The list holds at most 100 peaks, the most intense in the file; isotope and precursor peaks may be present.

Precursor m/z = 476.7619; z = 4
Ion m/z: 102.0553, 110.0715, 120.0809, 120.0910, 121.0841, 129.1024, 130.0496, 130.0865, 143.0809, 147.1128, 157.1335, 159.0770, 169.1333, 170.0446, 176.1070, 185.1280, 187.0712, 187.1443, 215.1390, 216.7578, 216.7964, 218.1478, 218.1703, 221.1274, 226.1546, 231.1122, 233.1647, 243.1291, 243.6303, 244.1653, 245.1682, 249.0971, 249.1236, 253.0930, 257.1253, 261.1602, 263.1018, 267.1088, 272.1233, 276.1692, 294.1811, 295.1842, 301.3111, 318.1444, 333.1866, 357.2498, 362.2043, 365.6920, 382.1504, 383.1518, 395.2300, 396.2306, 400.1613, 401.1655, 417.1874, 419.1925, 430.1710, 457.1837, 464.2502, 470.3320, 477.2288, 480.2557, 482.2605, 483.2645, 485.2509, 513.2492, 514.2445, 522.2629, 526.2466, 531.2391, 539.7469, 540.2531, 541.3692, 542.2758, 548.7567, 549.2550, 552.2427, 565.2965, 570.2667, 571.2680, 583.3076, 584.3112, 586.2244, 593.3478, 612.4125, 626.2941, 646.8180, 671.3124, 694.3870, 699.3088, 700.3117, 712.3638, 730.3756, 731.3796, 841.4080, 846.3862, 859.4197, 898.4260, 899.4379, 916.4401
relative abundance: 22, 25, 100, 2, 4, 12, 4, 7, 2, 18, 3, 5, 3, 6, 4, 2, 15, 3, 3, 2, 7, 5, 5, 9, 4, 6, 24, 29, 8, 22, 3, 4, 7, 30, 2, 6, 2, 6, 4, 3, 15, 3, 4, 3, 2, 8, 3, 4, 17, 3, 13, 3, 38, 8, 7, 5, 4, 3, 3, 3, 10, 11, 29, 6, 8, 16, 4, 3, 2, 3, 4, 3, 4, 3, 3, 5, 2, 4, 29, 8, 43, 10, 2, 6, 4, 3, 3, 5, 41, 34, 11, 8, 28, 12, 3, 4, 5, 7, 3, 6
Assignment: EHYTLIDHSPVAAILPK
How sure: near certain, 99%
Modified residues: none
Theoretical neutral mass: 1903.0203 Da
Error: -1.0 ppm
Cleavages seen: 9 of 16
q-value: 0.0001
Residues whose order the peaks leave open: E1-H2, T4-S9, P10-V11
Peak identities: a1 = 102.0553, imm H = 110.0715, y1-H2O = 129.1024, y1-NH3 = 130.0865, y1 = 147.1128, y2-H2O = 226.1546, y2 = 244.1653, y2 iso1 = 245.1682, b2-H2O = 249.0971, b2 = 267.1088, y3 = 357.2498, b3 = 430.1710, y4 = 470.3320, b9-H2O++ = 539.7469, b9-H2O++ iso1 = 540.2531, y5 = 541.3692, b9++ = 548.7567, y6 = 612.4125, b5-H2O = 626.2941, b11++ = 646.8180

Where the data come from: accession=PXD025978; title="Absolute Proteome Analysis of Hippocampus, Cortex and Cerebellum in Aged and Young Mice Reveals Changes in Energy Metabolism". Derived from Mus musculus. Experimental condition: strain: C57BL/10J; extract: SDS lysate, MED FASP LysC and trypsin digest. Cleavage enzyme: trypsin. Instrument: Q Exactive HF; fragmentation: HCD.